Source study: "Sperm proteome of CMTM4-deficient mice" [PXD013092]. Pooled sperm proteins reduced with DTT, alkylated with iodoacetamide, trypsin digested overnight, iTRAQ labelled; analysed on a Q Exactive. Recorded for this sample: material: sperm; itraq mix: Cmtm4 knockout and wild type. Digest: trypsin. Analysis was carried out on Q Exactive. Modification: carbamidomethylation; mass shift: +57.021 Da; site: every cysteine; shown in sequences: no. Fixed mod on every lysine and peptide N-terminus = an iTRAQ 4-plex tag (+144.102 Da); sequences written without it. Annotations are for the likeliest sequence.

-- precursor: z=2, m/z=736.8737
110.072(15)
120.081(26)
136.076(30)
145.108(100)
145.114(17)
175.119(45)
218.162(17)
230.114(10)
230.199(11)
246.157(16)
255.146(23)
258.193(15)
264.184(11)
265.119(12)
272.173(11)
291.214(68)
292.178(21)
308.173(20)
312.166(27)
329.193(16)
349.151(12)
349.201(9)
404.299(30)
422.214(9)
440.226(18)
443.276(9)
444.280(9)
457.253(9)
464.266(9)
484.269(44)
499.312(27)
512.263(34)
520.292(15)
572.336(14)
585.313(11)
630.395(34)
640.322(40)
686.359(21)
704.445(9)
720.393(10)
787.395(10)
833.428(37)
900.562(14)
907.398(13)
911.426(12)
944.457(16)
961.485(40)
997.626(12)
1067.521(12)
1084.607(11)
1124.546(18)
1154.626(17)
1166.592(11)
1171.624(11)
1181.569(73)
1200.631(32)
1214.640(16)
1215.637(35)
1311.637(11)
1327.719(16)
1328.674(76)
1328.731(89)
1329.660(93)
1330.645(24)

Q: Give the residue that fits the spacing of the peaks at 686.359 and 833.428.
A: That is a gap of 147.069, so it matches phenylalanine (F) (residue mass 147.068).

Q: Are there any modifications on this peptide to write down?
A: No, there is none to report.

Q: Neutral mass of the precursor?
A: Take the m/z, subtract 1.00728, multiply what remains by 2, and you get 1471.733 Da.

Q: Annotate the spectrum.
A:
| m/z | ion |
|---|---|
| 175.12 | y1 |
| 272.17 | y2 |
| 329.19 | y3 |
| 457.25 | y4 |
| 585.31 | y5 |
| 686.36 | y6 |
| 833.43 | y7 |
| 961.49 | y8 |
| 1124.55 | y9 |
| 1181.57 | y10 |
| 292.18 | b1 |
| 349.20 | b2 |
| 512.26 | b3 |
| 640.32 | b4 |
| 787.40 | b5 |
| 255.15 | y2-NH3 |
| 312.17 | y3-NH3 |
| 440.23 | y4-NH3 |
| 944.46 | y8-NH3 |
| 264.18 | a1 |
| 484.27 | a3 |
| 349.15 | int(GYQ) |
| 120.08 | F immonium |
| 136.08 | Y immonium |
| 145.11 | intact tag |

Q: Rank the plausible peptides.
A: FGYQFTQQGPR
Match confidence: near certain

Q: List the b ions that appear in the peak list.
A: b1, b2, b3, b4 and b5.

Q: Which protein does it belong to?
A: Tropomodulin-3 (Tmod3, Q9JHJ0), residues 318 to 328.